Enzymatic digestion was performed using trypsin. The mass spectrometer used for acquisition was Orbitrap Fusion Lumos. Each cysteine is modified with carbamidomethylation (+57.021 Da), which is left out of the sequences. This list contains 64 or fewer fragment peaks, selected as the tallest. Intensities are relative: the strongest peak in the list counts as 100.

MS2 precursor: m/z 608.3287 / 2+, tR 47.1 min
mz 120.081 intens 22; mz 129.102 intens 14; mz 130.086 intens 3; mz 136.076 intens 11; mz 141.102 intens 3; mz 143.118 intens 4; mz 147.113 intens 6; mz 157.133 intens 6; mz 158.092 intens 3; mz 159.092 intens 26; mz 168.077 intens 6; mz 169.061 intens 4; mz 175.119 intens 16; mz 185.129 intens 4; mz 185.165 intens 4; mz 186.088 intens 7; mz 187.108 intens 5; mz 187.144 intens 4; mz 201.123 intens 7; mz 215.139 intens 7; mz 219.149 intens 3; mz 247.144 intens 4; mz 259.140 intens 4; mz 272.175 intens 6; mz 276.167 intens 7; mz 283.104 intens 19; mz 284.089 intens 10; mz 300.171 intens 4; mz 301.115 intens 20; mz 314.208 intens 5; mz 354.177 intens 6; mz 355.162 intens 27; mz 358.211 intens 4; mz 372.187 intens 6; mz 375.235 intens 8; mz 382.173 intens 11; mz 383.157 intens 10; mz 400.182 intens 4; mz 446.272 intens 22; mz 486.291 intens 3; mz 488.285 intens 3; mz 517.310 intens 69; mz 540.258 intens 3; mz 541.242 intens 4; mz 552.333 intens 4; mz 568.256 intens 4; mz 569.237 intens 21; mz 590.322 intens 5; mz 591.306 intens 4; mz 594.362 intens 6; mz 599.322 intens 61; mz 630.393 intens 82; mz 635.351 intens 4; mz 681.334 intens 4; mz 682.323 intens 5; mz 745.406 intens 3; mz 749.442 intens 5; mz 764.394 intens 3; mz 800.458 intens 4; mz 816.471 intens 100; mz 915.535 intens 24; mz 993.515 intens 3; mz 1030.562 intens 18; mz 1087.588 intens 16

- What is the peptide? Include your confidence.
  QGN(deam)VWLAAVTR (prob. 98%)

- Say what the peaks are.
  157.133 -> int LA-CO, 158.092 -> a2, 159.092 -> immonium W, 168.077 -> b2-H2O, 169.061 -> b2-NH3, 175.119 -> y1, 185.129 -> int LA, 186.088 -> b2, 201.123 -> int VT, 259.140 -> y2-NH3, 272.175 -> int WL-CO, 276.167 -> y2, 283.104 -> b3-H2O, 284.089 -> b3-NH3, 300.171 -> int WL, 301.115 -> b3, 358.211 -> y3-NH3, 372.187 -> a4, 375.235 -> y3, 382.173 -> b4-H2O, 383.157 -> b4-NH3, 400.182 -> b4, 446.272 -> y4, 517.310 -> y5, 568.256 -> b5-H2O, 569.237 -> b5-NH3, 599.322 -> parent-H2O++, 630.393 -> y6, 681.334 -> b6-H2O, 682.323 -> b6-NH3, 816.471 -> y7, 915.535 -> y8, 1030.562 -> y9, 1087.588 -> y10